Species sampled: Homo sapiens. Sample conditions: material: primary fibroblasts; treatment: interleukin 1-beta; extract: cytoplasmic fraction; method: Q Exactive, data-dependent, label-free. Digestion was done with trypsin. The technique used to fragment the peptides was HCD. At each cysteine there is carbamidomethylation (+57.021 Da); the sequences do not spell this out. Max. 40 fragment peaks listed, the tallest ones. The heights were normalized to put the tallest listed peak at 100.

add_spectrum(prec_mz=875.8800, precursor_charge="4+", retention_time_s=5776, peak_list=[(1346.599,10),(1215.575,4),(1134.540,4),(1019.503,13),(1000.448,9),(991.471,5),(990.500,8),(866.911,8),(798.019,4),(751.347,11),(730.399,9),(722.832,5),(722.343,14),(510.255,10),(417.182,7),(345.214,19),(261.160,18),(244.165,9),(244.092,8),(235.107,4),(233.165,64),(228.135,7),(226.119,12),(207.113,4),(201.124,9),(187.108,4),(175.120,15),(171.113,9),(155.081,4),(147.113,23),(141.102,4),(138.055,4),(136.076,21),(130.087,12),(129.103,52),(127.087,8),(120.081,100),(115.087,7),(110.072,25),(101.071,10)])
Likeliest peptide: IFSGGDQSFSHYSSPQNCGPPDDFRCPNPTK via the M+1 peak
How sure: uncertain
Runners-up: IFSGGDQ[+0.9840]SFSHYSSPQNCGPPDDFRCPNPTK [outside chance]; IFSGGDQSFSHYSSPQN[+0.9840]CGPPDDFRCPNPTK [outside chance]
Protein match: Probable E3 ubiquitin-protein ligase HERC4 (HERC4, Q5GLZ8)
Fragment assignments under the best match: {"Imm-Q": 101.071, "Imm-H": 110.072, "Imm-F": 120.081, "int GP-CO": 127.087, "y1-H2O": 129.103, "y1-NH3": 130.087, "Imm-Y": 136.076, "y1": 147.113, "int GP": 155.081, "int FS-CO": 207.113, "int PQ": 226.119, "a2": 233.165, "int FS": 235.107, "int DQ": 244.092, "b2": 261.160, "y3": 345.214, "y8(2+)": 510.255, "y12(2+)": 722.343, "y17(2+)": 1000.448, "y8": 1019.503, "y9": 1134.540, "y11": 1346.599}